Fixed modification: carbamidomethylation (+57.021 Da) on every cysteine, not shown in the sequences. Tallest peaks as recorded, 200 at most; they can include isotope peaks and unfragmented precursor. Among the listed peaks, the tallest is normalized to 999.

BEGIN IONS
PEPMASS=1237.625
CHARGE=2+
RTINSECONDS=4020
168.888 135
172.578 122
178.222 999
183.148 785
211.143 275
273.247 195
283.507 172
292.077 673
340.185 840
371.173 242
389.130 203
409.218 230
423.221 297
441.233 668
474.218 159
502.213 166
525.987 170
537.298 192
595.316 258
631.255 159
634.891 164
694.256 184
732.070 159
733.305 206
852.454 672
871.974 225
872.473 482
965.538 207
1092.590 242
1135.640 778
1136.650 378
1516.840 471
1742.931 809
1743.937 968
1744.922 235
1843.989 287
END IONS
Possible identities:
* MCPIETPEGPNIGLIGSLSVYAR | almost certain, 99%
Mods: only the fixed ones
Elemental formula: C108H176N28O34S2
Bond coverage: 11 of 22
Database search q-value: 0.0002
From protein: DNA-directed RNA polymerase subunit beta (rpoB, P60281)
Protein positions: 474-496
Taxon: Mycolicibacterium smegmatis
Fragment ions:
internal PI-CO: 183.15
internal PI: 211.14
b2: 292.08
internal PIE: 340.19
internal CPI: 371.17
b3: 389.13
y3: 409.22
internal PIET: 441.23
a4: 474.22
b4: 502.21
y5: 595.32
b5: 631.26
y8: 852.45
y17++: 871.97
y9: 965.54
y11: 1135.64
y11 isotope: 1136.65
y15: 1516.84
y17: 1742.93
y17 isotope: 1743.94
y18: 1843.99

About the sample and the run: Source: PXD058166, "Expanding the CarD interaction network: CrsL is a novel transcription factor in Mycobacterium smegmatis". This sample is of Mycolicibacterium smegmatis origin. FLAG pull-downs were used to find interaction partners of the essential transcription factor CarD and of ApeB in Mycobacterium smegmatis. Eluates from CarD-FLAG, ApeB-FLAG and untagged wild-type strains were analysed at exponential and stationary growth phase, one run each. Anti-FLAG M2 resin immunoprecipitation from lysates, elution with 3x FLAG peptide, tryptic digestion; nanoLC on Acclaim PepMap100 50 cm column coupled to Orbitrap Fusion Lumos, label-free. Sample conditions: material: cells; genotype: CarD-FLAG; treatment: anhydrotetracycline induction; dose: 1 ng/mL anhydrotetracycline; time: stationary phase (24 h); medium: Middlebrook 7H9 with 0.2% glycerol and 0.05% Tween 80; extract: anti-FLAG immunoprecipitation eluate. The digesting enzyme was trypsin. Data were collected with HCD fragmentation on Orbitrap Fusion Lumos.